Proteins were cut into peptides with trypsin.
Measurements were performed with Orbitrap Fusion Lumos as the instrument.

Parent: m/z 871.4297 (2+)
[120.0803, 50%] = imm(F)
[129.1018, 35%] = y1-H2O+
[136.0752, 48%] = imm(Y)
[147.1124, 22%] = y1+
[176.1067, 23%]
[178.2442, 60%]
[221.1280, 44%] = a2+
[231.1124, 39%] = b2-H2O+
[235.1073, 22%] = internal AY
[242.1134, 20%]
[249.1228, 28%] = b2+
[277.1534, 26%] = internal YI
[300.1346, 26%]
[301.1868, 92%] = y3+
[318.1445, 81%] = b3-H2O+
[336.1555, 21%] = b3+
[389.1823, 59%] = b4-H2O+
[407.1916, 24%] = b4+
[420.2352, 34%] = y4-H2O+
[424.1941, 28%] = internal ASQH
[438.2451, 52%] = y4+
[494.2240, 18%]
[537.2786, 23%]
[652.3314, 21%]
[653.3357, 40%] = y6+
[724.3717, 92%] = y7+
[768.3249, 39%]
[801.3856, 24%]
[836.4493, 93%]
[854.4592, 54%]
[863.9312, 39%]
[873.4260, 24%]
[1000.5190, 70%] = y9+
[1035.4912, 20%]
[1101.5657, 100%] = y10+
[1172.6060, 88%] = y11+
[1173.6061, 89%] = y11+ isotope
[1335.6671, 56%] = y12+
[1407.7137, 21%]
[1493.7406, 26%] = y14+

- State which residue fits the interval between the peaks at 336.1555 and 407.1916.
  The residue matching the gap of 71.0361 is alanine (A), residue mass 71.0371.

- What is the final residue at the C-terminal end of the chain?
  Lysine [K].

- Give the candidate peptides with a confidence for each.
  FTSAYATYIASQHPGK [99%]